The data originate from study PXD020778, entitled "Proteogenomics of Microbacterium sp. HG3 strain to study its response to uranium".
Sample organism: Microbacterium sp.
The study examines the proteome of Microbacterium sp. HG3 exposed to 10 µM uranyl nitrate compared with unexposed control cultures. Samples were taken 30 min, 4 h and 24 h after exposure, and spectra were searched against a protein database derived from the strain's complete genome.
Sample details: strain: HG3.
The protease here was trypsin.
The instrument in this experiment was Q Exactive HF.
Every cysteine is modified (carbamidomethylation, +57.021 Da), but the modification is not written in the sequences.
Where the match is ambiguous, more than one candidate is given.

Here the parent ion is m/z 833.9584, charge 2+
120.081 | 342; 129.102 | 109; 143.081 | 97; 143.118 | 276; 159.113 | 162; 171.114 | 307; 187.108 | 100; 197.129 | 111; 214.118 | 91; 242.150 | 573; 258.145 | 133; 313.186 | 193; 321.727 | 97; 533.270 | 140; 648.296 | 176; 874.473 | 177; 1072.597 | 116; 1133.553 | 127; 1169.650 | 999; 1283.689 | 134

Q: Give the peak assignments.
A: 533.270 is y7; 648.296 is y8 +D; 874.473 is y10 +LI; 1072.597 is y12 +VV; 1169.650 is y13 +P; 1283.689 is y14 +N; 171.114 is b2 +AV; 242.150 is b3 +A; 313.186 is b4 +A; 129.102 is y1-H2O; 187.108 is y2-NH3; 258.145 is y3-NH3; 143.118 is a2; 143.081 is internal AA; 197.129 is internal PV; 214.118 is internal AAA

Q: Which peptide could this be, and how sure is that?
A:
1. AVAAANPVVLIDGGSGAGK [0.99]

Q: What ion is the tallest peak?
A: The ion observed at m/z 1169.650 is y13. It represents the last 13 residues (PVVLIDGGSGAGK), charge 1+.